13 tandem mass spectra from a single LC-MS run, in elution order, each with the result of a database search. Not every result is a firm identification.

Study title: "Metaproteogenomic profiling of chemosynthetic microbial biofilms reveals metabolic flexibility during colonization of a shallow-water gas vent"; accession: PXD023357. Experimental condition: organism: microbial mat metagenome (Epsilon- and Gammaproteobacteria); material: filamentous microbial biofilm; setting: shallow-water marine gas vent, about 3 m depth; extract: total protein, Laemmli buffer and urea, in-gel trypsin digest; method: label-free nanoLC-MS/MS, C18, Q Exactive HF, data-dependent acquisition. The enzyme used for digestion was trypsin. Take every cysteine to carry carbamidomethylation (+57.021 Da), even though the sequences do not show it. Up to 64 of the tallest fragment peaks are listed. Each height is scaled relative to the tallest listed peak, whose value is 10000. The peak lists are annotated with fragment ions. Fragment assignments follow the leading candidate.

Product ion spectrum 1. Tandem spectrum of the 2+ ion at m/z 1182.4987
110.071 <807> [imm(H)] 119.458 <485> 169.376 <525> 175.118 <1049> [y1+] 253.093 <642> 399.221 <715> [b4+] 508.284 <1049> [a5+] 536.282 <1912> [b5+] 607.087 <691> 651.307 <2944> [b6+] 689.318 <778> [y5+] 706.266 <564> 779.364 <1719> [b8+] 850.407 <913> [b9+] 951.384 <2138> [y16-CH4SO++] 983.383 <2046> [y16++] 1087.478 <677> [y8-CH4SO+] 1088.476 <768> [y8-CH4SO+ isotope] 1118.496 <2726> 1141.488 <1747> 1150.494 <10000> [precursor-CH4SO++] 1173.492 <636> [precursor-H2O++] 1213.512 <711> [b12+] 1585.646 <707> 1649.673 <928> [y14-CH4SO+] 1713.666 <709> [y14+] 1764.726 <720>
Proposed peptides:
#1 IGEVHDGAATM(ox)DWM(ox)EQEQER - 35%
#2 something unlisted - 65%

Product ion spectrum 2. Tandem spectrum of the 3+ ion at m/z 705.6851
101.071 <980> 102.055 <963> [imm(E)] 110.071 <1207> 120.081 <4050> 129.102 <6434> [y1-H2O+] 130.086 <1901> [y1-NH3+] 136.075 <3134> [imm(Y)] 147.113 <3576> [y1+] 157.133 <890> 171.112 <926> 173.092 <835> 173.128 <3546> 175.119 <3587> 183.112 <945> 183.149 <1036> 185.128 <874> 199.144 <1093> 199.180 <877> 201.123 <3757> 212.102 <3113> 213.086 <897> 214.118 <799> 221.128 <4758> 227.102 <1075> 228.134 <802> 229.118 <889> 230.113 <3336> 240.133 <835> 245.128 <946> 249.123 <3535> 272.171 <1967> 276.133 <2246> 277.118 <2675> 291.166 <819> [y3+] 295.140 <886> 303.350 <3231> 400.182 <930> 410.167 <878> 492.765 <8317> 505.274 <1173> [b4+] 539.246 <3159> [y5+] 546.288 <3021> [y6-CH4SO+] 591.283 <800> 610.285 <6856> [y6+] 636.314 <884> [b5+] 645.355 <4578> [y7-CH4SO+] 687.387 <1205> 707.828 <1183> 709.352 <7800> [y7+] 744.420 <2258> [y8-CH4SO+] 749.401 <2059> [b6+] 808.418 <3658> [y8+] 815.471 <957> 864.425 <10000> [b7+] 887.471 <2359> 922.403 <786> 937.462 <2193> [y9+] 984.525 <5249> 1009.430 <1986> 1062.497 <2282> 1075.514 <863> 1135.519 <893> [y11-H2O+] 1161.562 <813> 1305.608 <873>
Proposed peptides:
#1 KYNVMLDPDTEVVATM(ox)GSK isolated at M+1 - 90%
Modifications: oxidation on M16

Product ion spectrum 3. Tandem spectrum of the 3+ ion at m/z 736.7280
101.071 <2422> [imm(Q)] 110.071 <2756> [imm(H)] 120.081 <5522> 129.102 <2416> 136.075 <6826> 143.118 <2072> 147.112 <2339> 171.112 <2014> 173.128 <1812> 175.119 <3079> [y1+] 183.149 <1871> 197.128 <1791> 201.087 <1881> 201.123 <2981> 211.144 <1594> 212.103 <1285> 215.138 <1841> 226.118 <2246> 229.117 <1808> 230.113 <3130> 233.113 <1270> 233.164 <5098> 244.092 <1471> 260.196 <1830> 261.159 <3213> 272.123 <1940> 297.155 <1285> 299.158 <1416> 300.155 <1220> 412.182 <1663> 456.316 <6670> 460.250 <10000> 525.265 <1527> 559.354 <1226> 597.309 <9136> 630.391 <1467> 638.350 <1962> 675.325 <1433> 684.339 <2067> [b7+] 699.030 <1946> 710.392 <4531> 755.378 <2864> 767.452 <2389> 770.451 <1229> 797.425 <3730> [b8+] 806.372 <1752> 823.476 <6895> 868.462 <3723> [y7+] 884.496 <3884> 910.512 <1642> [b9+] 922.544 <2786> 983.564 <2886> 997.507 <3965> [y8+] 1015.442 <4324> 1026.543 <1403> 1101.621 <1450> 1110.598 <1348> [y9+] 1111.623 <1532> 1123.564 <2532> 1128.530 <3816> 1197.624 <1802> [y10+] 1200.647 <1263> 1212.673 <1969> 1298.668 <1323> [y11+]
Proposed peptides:
#1 GRDQVAGLLTSIEVNSE(me)HIR - 20%
#2 GRDQVAGLLTSIE(me)VNSEHIR - 5%
#3 something unlisted - 75%

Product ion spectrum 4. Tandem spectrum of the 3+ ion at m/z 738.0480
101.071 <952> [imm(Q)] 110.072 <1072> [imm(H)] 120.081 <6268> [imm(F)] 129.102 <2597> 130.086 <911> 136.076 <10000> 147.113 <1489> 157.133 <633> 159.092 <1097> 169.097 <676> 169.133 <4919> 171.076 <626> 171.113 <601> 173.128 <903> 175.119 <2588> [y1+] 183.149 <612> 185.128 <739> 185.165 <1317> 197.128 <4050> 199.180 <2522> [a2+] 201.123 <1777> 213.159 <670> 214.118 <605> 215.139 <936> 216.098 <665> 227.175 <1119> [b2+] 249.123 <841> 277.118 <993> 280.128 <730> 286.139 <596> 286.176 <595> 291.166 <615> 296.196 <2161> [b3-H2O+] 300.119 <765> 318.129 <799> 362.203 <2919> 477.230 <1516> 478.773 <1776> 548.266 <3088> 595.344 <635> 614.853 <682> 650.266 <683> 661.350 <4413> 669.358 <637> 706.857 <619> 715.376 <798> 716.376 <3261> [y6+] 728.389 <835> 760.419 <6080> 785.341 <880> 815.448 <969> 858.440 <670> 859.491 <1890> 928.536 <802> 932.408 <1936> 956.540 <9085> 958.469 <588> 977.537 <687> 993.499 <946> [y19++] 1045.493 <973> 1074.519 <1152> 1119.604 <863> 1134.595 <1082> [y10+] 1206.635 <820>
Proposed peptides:
#1 ILSQTGGNHGIGFTIPVDMVR - 35%
#2 something unlisted - 65%

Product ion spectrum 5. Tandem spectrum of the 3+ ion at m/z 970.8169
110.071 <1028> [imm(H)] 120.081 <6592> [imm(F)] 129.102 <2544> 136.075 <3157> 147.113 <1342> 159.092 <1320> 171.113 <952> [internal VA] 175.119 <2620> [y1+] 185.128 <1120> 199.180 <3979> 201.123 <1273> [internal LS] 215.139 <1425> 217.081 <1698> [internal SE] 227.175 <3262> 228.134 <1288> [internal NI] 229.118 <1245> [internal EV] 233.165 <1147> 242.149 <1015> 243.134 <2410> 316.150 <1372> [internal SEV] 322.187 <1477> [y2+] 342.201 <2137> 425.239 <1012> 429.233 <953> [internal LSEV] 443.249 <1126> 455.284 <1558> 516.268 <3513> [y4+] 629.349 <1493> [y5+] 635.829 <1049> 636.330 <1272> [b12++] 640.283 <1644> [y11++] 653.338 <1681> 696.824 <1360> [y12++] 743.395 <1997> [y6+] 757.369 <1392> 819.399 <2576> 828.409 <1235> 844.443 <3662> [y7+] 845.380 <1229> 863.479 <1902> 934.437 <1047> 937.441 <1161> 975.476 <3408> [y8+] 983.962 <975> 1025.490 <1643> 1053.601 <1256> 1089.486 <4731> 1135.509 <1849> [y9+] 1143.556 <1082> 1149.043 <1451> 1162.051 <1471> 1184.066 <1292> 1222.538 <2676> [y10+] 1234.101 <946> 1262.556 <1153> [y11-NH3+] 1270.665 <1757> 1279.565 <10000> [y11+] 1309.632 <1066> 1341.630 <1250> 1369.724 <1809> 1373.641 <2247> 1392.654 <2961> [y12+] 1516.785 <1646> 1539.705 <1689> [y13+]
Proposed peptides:
#1 KLSEVAGDKVDEVFIGSCMTNIGHFR isolated at M+1 - 99%
Modifications: only the fixed ones

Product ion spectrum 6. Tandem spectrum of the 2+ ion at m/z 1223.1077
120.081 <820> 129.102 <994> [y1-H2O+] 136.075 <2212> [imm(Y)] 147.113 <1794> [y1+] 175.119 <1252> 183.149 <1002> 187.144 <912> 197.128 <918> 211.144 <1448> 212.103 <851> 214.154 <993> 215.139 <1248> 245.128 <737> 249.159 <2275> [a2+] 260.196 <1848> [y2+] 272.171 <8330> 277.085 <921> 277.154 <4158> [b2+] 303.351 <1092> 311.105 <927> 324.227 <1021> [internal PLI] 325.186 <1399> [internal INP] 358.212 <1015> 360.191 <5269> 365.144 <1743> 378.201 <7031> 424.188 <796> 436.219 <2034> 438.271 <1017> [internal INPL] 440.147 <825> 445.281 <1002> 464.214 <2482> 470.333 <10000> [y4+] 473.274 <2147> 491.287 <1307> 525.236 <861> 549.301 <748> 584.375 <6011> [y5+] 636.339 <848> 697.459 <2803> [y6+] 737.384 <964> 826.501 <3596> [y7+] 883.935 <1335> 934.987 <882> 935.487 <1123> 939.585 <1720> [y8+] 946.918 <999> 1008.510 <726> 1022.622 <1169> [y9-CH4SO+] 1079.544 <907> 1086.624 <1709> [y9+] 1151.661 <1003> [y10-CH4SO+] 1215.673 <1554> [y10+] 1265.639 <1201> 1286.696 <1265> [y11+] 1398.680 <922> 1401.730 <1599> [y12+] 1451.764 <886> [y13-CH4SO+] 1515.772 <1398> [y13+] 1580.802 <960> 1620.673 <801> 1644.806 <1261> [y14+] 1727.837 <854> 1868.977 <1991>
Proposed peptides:
#1 LYNLYMENDAEM(ox)IEINPLIK isolated at M+3 - 70%
#2 LYQLYMDNDAEM(ox)IEINPLIK isolated at M+3 - 15%

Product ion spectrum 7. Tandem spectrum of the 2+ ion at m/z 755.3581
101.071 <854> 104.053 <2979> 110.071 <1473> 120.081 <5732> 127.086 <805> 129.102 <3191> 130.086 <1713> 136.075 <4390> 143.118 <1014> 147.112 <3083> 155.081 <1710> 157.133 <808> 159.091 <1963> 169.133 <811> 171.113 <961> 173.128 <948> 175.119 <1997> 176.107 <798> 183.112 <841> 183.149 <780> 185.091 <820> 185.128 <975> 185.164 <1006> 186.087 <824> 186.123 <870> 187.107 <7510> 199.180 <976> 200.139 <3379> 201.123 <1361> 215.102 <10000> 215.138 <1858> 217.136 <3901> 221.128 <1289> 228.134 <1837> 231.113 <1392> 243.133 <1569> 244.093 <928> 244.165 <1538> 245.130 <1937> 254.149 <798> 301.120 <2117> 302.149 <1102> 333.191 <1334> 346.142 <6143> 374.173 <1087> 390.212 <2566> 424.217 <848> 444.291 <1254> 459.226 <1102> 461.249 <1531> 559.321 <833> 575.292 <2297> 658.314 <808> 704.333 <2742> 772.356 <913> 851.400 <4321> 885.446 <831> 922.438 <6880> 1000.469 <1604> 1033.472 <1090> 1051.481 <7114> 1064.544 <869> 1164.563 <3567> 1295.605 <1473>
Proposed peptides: no confident match

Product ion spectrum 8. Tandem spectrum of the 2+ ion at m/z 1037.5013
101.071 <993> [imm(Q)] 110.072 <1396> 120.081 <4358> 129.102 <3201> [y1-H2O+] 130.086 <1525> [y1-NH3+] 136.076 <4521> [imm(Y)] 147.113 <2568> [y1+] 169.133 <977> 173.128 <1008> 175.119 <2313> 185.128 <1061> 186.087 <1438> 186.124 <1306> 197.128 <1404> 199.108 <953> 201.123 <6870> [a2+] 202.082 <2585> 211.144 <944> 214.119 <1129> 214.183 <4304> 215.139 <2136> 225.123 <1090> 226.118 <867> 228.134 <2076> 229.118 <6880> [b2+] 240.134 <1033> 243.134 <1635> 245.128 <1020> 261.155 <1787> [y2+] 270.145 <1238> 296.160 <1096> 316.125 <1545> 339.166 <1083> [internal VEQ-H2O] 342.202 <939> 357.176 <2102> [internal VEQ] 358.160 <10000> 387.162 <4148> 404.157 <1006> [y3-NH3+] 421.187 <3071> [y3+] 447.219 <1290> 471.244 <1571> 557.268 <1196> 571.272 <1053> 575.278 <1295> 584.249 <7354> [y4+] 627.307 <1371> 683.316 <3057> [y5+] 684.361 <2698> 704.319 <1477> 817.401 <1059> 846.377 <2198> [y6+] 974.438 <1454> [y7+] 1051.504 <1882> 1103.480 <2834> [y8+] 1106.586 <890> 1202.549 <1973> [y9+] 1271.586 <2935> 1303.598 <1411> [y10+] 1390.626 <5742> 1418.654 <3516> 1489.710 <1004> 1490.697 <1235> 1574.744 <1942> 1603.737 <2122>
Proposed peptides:
#1 DININVTTVEQYVYCNK isolated at M+1 - 40%
#2 DIN(deam)INVTTVEQYVYCNK - 30%
#3 DININ(deam)VTTVEQYVYCNK - 25%

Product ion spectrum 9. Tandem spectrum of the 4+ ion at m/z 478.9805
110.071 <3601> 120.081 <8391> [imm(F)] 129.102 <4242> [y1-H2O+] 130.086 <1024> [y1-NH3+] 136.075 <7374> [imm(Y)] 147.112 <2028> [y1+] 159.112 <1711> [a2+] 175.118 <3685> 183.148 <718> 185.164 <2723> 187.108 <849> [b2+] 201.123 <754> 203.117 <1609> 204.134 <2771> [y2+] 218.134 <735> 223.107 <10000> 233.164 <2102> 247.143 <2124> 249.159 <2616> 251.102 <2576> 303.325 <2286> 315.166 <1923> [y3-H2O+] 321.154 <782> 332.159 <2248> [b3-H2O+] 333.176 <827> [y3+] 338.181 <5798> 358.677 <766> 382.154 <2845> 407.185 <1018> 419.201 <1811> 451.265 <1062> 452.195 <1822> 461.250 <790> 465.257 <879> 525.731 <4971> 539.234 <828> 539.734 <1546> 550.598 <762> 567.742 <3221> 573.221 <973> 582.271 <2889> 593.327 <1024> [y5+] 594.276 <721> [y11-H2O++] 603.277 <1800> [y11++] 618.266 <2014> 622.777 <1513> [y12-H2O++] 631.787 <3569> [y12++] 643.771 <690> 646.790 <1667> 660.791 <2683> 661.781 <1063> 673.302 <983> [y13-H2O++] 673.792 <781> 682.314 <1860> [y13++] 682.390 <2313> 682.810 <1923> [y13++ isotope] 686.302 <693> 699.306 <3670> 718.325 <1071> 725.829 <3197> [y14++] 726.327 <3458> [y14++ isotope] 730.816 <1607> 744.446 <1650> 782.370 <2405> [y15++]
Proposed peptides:
#1 VSYISTGGGAFLEFLEGK with a calcium ion in place of two protons (+37.947 Da); the site is not settled - 90%

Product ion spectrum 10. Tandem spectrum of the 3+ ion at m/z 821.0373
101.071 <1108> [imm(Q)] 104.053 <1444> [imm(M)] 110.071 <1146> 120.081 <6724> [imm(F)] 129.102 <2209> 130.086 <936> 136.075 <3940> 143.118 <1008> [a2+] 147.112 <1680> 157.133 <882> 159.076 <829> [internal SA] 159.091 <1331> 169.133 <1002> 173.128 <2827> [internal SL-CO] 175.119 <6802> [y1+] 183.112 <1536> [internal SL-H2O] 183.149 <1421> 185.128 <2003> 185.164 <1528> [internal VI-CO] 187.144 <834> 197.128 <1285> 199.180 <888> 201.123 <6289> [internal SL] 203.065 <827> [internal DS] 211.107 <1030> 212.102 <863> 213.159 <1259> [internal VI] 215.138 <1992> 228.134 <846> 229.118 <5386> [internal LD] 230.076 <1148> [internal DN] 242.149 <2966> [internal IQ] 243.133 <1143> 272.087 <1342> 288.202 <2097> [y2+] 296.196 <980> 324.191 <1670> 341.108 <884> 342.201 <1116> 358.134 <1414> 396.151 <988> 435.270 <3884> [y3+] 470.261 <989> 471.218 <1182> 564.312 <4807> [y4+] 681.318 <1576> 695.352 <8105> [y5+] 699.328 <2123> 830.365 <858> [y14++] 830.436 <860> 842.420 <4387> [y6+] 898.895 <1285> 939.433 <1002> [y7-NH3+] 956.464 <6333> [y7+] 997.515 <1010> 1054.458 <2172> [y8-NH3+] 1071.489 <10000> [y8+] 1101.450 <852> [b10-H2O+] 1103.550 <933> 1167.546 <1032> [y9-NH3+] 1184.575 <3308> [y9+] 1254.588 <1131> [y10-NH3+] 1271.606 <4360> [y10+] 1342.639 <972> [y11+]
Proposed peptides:
#1 AVIQQDM(ox)S(fo)DSASLDNFMEFLR - 40%
#2 AVIQQDM(ox)SDS(fo)ASLDNFMEFLR - 40%
#3 something unlisted - 20%

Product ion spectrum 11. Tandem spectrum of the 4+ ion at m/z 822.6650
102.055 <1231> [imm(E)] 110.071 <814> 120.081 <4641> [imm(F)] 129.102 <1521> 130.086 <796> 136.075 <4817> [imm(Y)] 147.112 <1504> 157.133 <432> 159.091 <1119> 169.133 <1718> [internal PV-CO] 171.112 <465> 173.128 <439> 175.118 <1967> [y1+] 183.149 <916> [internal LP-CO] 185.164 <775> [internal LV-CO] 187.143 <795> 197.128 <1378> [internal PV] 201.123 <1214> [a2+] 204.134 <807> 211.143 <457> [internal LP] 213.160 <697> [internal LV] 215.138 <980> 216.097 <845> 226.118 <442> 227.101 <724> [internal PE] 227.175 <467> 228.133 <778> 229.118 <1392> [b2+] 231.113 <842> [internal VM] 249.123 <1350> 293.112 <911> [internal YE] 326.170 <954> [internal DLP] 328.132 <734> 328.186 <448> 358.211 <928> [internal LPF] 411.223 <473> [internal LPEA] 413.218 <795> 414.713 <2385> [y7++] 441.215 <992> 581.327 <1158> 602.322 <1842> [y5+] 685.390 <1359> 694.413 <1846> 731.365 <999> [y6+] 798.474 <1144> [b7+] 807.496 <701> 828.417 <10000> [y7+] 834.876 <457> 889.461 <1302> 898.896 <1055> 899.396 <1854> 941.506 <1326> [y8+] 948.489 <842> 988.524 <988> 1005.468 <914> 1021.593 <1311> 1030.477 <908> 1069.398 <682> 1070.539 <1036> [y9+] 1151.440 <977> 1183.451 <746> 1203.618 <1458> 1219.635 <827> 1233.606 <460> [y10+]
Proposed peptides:
#1 IDLPFLVMATQNPVEQEGAYELPEAQLDR isolated at M+1 - 90%
Modifications: none

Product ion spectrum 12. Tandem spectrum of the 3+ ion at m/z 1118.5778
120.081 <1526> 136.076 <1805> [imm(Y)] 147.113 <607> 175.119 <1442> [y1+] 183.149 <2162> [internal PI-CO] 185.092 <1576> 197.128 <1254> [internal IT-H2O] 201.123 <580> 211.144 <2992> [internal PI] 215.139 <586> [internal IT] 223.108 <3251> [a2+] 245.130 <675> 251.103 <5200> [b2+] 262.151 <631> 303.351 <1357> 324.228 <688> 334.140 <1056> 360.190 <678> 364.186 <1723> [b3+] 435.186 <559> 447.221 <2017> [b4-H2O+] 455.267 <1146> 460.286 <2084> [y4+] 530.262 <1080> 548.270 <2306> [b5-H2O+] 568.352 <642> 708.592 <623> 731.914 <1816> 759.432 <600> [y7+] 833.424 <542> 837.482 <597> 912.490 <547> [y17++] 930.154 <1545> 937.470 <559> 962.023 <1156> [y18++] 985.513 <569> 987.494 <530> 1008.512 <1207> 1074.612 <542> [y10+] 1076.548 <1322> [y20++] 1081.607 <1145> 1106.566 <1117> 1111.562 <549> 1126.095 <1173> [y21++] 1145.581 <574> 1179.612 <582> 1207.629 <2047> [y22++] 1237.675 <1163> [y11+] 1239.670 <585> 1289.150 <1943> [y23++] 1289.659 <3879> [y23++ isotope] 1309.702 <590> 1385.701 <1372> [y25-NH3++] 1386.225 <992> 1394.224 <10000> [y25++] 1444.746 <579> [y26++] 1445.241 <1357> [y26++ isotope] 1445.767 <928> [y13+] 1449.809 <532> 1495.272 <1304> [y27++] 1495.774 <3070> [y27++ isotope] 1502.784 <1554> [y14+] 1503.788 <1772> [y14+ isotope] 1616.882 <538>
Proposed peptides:
#1 SYITTPIYYVNDVAHIGHAYTTIIADTLAR isolated at M+1 - 99%
Modifications: none

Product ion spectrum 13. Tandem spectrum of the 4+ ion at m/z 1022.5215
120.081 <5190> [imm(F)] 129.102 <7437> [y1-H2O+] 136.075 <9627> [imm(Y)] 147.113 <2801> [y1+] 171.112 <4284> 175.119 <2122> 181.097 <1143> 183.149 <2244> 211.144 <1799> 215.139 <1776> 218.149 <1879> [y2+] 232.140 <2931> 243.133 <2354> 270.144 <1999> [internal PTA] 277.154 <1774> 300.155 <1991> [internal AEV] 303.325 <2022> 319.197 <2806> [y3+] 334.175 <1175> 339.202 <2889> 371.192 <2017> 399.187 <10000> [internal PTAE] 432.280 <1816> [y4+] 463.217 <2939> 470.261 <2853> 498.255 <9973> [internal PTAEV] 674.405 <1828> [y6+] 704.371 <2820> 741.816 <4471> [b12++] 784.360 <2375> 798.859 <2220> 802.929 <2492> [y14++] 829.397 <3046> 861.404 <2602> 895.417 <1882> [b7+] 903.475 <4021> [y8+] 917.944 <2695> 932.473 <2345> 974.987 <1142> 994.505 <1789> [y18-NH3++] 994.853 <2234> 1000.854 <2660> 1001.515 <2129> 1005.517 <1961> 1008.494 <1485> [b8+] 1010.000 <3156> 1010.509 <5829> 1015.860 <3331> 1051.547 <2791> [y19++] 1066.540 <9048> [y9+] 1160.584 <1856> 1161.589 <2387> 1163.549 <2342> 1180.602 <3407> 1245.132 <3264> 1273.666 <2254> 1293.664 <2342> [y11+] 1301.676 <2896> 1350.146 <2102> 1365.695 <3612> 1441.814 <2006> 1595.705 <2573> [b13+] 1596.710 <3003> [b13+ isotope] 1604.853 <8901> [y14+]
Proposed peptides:
#1 FEDDLFKIDDEDLYLIPTAEVPLTNLYNDEILTAK isolated at M+1 - 90%
Modifications: none